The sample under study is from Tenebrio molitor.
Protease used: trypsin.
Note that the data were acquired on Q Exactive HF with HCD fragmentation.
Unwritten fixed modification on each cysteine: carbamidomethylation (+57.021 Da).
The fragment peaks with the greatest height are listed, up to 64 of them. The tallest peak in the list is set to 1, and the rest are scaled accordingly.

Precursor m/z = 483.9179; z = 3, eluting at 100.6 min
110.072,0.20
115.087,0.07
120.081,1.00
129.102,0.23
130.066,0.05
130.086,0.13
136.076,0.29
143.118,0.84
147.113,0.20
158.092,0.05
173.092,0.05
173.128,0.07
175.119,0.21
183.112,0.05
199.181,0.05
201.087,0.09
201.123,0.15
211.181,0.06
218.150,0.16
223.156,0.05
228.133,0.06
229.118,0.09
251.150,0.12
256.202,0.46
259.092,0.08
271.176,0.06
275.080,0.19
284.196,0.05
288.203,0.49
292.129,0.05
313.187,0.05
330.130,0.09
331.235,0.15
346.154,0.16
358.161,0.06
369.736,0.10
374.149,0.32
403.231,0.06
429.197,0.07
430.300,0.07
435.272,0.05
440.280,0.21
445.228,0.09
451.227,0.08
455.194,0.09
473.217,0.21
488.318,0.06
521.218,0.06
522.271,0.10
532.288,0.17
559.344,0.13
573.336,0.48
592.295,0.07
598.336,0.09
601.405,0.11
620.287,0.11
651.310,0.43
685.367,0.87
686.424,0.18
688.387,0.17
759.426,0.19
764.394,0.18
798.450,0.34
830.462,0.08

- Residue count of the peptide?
  14 amino acid residues.

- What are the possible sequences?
    CGGVVFAAEEVLAK, probability 99%

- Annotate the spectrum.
  120.08 is F immonium, 129.10 is y1-H2O+, 130.09 is y1-NH3+, 147.11 is y1+, 201.12 is y2-NH3+, 218.15 is y2+, 275.08 is b3+, 284.20 is internal VLA, 313.19 is internal GGVV, 330.13 is internal AEE, 331.24 is y3+, 346.15 is a4+, 358.16 is internal EEV, 374.15 is b4+, 429.20 is internal AEEV, 430.30 is y4+, 473.22 is b5+, 559.34 is y5+, 620.29 is b6+, 688.39 is y6+, 759.43 is y7+, 830.46 is y8+
Likely co-fragmented peptide: HLEAAEILGIDIR [z=3] - 175.12 is y1+, 251.15 is b2+, 288.20 is y2+, 403.23 is y3+, 451.23 is b4+, 522.27 is b5+, 573.34 is y5+, 651.31 is b6+, 686.42 is y6+, 764.39 is b7+